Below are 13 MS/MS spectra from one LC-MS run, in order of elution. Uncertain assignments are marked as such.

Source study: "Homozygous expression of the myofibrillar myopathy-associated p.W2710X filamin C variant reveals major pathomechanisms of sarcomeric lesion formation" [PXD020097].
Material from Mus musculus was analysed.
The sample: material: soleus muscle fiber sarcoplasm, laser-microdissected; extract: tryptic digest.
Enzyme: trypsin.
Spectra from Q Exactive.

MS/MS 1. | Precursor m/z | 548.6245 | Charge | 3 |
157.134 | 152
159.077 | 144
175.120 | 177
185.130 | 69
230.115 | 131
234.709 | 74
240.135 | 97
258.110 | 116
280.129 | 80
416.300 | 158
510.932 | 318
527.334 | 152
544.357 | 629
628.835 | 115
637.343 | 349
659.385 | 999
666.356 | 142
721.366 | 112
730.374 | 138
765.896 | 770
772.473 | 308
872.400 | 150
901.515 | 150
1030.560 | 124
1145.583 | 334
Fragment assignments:
- a2, 157.134
- y1, 175.120
- b2, 185.130
- AE(cam)-CO internal, 230.115
- AE(cam) internal, 258.110
- y3, 416.300
- y12+++, 510.932
- y4-NH3, 527.334
- y4, 544.357
- y10-NH3++, 628.835
- y10++, 637.343
- y5, 659.385
- y11-H2O++, 721.366
- y11++, 730.374
- y12++, 765.896
- y6, 772.473
- b7, 872.400
- y7, 901.515
- y8, 1030.560
- y9, 1145.583
Top candidate: IAE(cam)KDEEIDQLKR, moderate, 70%

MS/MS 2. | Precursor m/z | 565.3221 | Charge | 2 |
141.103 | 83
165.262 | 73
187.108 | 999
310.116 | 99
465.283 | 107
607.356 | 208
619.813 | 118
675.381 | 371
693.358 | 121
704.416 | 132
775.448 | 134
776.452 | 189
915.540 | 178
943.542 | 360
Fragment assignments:
- y2, 187.108
- b7, 607.356
- b8, 704.416
- b9, 775.448
- a11, 915.540
- b11, 943.542
Top candidate: KPAAAPAPAPAPA, high, 90%
Cleavages seen: 4 of 12

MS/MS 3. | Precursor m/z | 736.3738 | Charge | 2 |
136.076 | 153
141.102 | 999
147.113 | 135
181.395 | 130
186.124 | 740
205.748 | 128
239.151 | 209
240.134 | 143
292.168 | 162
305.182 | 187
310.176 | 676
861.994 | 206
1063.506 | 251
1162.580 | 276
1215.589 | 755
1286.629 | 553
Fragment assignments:
- immonium Y, 136.076
- y1, 147.113
- b1, 186.124
- b2-H2O, 239.151
- b2-NH3, 240.134
- y2-H2O, 292.168
- y2, 310.176
- b9, 1063.506
- b10, 1162.580
- y10, 1215.589
- y11, 1286.629
Top candidate: (cam)-KAYELQSDAVYK, very low, 30% or K(cam)AYELQSDAVYK, very low, 10%
Localization is not certain.

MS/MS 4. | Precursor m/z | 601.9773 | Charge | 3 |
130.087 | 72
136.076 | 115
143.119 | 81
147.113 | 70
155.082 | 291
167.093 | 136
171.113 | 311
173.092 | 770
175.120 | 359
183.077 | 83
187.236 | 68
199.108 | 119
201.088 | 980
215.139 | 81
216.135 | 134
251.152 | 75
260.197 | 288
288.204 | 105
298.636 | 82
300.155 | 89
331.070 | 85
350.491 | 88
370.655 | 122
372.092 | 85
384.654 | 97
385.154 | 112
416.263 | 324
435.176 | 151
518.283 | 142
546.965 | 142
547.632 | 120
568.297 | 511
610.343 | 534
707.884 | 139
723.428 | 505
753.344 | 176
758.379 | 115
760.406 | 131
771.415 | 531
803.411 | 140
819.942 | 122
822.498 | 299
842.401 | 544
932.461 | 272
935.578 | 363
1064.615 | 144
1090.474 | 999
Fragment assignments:
- a2, 171.113
- y1, 175.120
- b2, 199.108
- y2, 288.204
- b7++, 370.655
- y3, 416.263
- b8++, 435.176
- y14+++, 568.297
- y4, 610.343
- y5, 723.428
- y13-CH4SO++, 771.415
- y13++, 803.411
- y6, 822.498
- y7, 935.578
- y8, 1064.615
Top candidate: TPGAM(ox)EHELVLH(cam)QLR, moderate, 80% or TPGAMEH(ox)ELVLH(cam)QLR, very low, 10%
Localization is not certain.

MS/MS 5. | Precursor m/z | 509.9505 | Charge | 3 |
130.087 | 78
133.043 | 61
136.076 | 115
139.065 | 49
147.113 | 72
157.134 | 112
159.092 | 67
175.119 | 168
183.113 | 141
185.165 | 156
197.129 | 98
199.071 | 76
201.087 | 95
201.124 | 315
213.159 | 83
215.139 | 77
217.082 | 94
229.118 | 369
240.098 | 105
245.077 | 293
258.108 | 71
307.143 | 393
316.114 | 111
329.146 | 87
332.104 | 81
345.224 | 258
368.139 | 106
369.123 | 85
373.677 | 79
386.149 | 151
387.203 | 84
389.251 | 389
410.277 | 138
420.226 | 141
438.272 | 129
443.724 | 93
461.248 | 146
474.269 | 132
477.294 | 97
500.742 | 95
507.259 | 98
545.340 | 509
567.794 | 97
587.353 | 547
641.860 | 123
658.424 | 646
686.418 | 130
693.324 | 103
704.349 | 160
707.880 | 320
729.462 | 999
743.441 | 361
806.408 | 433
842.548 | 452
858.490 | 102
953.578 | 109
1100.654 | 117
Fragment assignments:
- y1-NH3, 130.087
- y1, 147.113
- EA internal, 201.087
- a2, 201.124
- DE-CO internal, 217.082
- b2, 229.118
- EQ-H2O internal, 240.098
- DE internal, 245.077
- EQ internal, 258.108
- DEA internal, 316.114
- AEQ internal, 329.146
- y4, 389.251
- y9-NH3++, 477.294
- y5, 545.340
- y12-NH3++, 641.860
- y6, 658.424
- y13++, 707.880
- y7, 729.462
- y8, 842.548
- y9-NH3, 953.578
Top candidate: LDEAEQLALK(fo)GGKK, low, 45% or LDEAEQIALK(fo)GGKK, low, 45%
I/L variants: identical fragment masses.

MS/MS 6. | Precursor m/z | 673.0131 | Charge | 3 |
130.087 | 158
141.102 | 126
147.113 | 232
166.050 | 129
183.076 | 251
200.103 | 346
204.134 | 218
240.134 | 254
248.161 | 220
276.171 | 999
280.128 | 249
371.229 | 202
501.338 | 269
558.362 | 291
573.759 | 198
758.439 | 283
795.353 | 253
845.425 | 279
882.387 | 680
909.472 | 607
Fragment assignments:
- y1-NH3, 130.087
- y1, 147.113
- b2-NH3, 183.076
- b2, 200.103
- y3-NH3, 371.229
- y4, 501.338
- b9++, 573.759
- y6, 758.439
- y13++, 845.425
- y14++, 909.472
Top candidate: AQKDEEK(cam)MEIQEIQLK, very low, 5% or AQKDE(cam)EKMEIQEIQLK, very low, 5% or AQKDEE(cam)KMEIQEIQLK, very low, 5% or AQKDEEKME(cam)IQEIQLK, very low, 5%
Localization is not certain.

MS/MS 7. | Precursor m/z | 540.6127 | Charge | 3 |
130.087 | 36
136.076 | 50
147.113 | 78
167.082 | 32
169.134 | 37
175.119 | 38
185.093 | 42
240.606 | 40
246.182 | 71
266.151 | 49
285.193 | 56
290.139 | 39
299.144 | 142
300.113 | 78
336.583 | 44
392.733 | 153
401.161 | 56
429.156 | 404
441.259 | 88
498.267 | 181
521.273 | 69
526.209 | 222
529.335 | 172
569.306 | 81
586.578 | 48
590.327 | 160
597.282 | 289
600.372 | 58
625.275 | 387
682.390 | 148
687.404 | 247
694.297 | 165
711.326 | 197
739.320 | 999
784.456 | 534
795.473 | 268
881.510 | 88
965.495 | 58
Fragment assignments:
- y1-NH3, 130.087
- y1, 147.113
- PS-H2O internal, 167.082
- PS internal, 185.093
- y2, 246.182
- b2, 300.113
- y8++, 392.733
- a3, 401.161
- b3, 429.156
- y9++, 441.259
- b4, 526.209
- y5, 529.335
- a5, 597.282
- y6, 600.372
- b5, 625.275
- y7, 687.404
- a6, 711.326
- b6, 739.320
- y8, 784.456
- y9, 881.510
Top candidate: C(pyrocam)REPVNPPSAPSVVK, moderate, 75%

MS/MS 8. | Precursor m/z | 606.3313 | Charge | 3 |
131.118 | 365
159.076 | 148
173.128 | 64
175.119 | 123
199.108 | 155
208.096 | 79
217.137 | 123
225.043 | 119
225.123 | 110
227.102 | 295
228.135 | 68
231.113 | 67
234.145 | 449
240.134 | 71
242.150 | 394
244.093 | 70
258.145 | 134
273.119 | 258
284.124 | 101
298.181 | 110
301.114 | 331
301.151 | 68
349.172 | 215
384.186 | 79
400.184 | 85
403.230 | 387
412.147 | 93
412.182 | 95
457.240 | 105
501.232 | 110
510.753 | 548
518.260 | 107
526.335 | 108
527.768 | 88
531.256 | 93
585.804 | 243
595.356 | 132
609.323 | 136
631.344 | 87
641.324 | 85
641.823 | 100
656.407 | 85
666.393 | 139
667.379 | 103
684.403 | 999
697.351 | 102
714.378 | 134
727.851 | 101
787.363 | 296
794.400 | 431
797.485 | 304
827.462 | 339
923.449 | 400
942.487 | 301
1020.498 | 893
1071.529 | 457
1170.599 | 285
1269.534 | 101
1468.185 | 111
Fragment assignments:
- AS internal, 159.076
- PE-CO internal, 199.108
- PE internal, 227.102
- LN internal, 228.135
- y2, 234.145
- NAS internal, 273.119
- PEG internal, 284.124
- b6-H2O++, 298.181
- y3, 349.172
- PEGQ internal, 412.182
- y9++, 510.753
- b5, 526.335
- b6-H2O, 595.356
- y5, 609.323
- a7, 656.407
- b7-H2O, 666.393
- b7-NH3, 667.379
- b7, 684.403
- y7, 794.400
- b8, 797.485
- y8, 923.449
- y9, 1020.498
Top candidate: KVLNASAIPEGQFIDSK, very high, 99%
Cleavages seen: 8 of 16

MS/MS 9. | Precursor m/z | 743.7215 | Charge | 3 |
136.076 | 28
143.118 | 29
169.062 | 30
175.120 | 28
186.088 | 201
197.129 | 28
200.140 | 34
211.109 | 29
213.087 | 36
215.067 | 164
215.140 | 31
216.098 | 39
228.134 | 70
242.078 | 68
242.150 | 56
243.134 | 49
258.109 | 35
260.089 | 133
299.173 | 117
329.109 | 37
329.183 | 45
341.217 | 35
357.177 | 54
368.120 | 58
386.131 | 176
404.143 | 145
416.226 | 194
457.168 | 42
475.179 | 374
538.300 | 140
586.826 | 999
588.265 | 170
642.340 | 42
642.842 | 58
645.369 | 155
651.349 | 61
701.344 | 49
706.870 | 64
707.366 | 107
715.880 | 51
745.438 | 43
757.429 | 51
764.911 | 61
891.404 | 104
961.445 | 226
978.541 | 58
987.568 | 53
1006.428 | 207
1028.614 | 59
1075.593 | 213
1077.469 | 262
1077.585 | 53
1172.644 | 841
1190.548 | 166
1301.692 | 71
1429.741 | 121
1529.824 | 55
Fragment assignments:
- y1, 175.120
- VQ-CO internal, 200.140
- SGA internal, 216.098
- VQ internal, 228.134
- b2-H2O, 242.078
- GAL internal, 242.150
- QE internal, 258.109
- b2, 260.089
- b3-H2O, 329.109
- SGAL internal, 329.183
- IVQ internal, 341.217
- VQE internal, 357.177
- b4-H2O, 386.131
- b4, 404.143
- y4, 416.226
- b5-H2O, 457.168
- b5, 475.179
- y10++, 538.300
- y11++, 586.826
- b6, 588.265
- y12-H2O++, 642.340
- y12-H2O++ iso1, 642.842
- y6, 645.369
- y12++, 651.349
- b7, 701.344
- y13-NH3++, 706.870
- y13-NH3++ iso1, 707.366
- y14++, 764.911
- y9, 978.541
- y10, 1075.593
- y11, 1172.644
- y12, 1301.692
- y13, 1429.741
Top candidate: (cam)-DSSGALIVQEPPSFVTKPGSR, moderate, 75%

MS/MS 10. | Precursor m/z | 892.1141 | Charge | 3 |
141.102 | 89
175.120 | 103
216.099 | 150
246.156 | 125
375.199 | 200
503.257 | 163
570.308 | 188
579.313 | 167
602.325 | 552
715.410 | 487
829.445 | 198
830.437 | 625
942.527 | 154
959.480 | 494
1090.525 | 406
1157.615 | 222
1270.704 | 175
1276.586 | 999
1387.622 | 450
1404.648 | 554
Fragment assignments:
- y1, 175.120
- SQ internal, 216.099
- y2, 246.156
- y3, 375.199
- y4, 503.257
- b9-H2O++, 570.308
- b9++, 579.313
- y5, 602.325
- y6, 715.410
- b6, 829.445
- y7, 830.437
- b7, 942.527
- y8, 959.480
- y9, 1090.525
- b9, 1157.615
- b10, 1270.704
- y11, 1276.586
- y12-NH3, 1387.622
- y12, 1404.648
Top candidate: KK(glut)LETDISQIQGEMEDIVQEAR, moderate, 80% or K(glut)KLETDISQIQGEMEDIVQEAR, very low, 5%
Localization is not certain.

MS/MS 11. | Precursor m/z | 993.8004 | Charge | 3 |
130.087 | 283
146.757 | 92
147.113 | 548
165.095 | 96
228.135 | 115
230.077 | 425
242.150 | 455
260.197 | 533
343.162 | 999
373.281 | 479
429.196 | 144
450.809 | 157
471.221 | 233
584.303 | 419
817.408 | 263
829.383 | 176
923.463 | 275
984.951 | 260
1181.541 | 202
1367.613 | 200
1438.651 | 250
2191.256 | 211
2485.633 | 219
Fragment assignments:
- y1-NH3, 130.087
- y1, 147.113
- QV internal, 228.135
- b2, 230.077
- LQ internal, 242.150
- y2, 260.197
- b3, 343.162
- y3, 373.281
- b4, 471.221
- b5, 584.303
- y7, 923.463
- y9, 1181.541
- y11, 1367.613
- y12, 1438.651
Top candidate: NDLQLQVQSEADSLADAEERC(triox)DQLIK, very low, 35%

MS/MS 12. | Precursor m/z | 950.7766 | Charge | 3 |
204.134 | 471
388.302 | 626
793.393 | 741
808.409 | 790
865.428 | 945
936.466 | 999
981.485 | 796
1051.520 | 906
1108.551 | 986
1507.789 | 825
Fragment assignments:
- b6, 793.393
- y8, 865.428
- y9, 936.466
- y11, 1108.551
Top candidate: EKLC(cam)YVALDFENEMATAASSSSLE(cam)K, very low, 25% or EKLC(cam)YVALDFENEMATAASSSSLEK(cam), very low, 10%
Localization is not certain.

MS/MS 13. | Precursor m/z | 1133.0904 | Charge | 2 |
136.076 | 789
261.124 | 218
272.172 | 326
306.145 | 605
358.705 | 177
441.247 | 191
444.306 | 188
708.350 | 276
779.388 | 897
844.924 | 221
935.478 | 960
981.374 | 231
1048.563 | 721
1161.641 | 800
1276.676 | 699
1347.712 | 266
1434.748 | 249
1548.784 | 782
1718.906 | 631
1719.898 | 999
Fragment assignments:
- immonium Y, 136.076
- YP internal, 261.124
- y2, 272.172
- b3, 306.145
- y5, 708.350
- y6, 779.388
- y7, 935.478
- y8, 1048.563
- y9, 1161.641
- y10, 1276.676
- y11, 1347.712
- y12, 1434.748
- y13, 1548.784
- y15, 1718.906
- y15 iso1, 1719.898
Top candidate: AAYLQGLNSADLLK(fo)ALC(cam)YPR, high, 90%
Cleavages seen: 12 of 19